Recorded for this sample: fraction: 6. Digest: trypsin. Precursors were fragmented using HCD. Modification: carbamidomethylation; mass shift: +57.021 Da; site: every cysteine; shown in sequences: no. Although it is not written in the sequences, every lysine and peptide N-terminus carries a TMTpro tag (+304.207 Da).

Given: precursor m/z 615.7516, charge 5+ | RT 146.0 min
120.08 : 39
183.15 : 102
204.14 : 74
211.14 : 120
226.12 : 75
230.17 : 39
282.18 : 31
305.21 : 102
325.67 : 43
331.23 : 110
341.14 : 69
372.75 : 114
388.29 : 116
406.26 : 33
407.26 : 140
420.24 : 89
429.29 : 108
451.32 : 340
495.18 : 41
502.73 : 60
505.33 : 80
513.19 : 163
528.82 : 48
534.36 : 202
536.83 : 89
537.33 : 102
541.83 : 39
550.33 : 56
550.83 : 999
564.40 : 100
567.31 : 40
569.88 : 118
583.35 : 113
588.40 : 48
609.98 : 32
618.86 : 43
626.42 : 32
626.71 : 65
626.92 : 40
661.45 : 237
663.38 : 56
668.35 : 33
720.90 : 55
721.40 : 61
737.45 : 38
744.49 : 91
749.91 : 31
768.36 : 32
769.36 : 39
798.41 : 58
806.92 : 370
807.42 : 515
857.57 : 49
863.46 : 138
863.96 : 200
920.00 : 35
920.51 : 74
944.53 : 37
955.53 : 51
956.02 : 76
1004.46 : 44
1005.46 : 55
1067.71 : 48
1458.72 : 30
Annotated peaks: immonium F (120.08); int PL-CO (183.15); int PL (211.14); int PQ (226.12); int IAP (282.18); cleaved tag (305.21); y3++ (331.23); int PQD (341.14); y4-H3PO4++ (372.75); b1 (420.24); y5-H3PO4++ (429.29); y1 (451.32); int PQDGD (513.19); y7-H3PO4++ (534.36); b4-H2O++ (541.83); b4++ (550.83); y2 (564.40); b2 (567.31); y8-H3PO4++ (569.88); y7++ (583.35); y8++ (618.86); y9-H3PO4++ (626.42); y9-H3PO4++ isotope (626.92); y3 (661.45); b6++ (663.38); b3 (668.35); b7++ (720.90); b7++ isotope (721.40); y4-H3PO4 (744.49); b9-NH3++ (798.41); b9++ (806.92); b9++ isotope (807.42); y5-H3PO4 (857.57); b10++ (863.46); b10++ isotope (863.96); b11++ (920.00); b11++ isotope (920.51); b12++ (955.53); b12++ isotope (956.02); y7-H3PO4 (1067.71)
Likeliest peptide: DFTKPQDGDIIAPLIT[Phospho]PLK (prob. 99%)
Formula: C120[13C]21H232N25[15N]6O41P; Calculated monoisotopic mass: 3073.7286 Da; Precursor mass error: -2.3 ppm; Bonds covered: 13 of 18; Neutral mass: 3073.722 Da; Order taken from the database: P5-Q6, G8-D9, P13-T16